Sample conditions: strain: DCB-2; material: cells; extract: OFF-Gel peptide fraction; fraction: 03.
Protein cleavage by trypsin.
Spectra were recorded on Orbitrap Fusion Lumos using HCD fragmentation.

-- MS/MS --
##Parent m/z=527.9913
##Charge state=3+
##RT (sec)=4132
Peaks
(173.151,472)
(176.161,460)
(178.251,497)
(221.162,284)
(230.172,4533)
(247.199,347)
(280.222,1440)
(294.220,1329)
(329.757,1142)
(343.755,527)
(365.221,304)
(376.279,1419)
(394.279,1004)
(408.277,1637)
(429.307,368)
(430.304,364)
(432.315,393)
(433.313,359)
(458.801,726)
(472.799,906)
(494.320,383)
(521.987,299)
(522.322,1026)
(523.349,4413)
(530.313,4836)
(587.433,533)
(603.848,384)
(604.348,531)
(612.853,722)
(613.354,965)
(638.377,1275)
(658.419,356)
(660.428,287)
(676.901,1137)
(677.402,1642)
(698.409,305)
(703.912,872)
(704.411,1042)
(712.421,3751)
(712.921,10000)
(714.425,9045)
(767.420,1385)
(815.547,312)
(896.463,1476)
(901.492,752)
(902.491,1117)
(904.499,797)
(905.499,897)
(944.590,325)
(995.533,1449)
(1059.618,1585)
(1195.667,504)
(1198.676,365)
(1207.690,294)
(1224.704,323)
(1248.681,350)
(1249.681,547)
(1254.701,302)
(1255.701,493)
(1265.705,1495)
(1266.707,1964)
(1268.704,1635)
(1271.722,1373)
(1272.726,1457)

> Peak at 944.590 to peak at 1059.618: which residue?
Subtraction gives 115.028, which matches the residue mass of aspartate (D) (115.027).

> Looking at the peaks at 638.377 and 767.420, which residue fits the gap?
The residue matching the gap of 129.043 is glutamate (E), residue mass 129.043.

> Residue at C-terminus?
K (lysine).

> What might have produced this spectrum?
1) [TMT6plex]-K[TMT6plex]VEEDFK[TMT6plex] (prob. 0.99)

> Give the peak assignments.
y1 at 376.279 | y2 at 523.349 | y3 at 638.377 | y4 at 767.420 | y5 at 896.463 | y6 at 995.533 | b1 at 587.433 | b1^2 at 294.220 | b2^2 at 343.755 | b3 at 815.547 | b3^2 at 408.277 | b4 at 944.590 | b4^2 at 472.799 | b5 at 1059.618 | b5^2 at 530.313 | b6^2 at 603.848 | p-H2O^3 at 521.987 | tag ion at 230.172 | b6^2 M+1 at 604.348

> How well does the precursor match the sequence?
Error in ppm: +8.7 (calculated m/z 527.9867).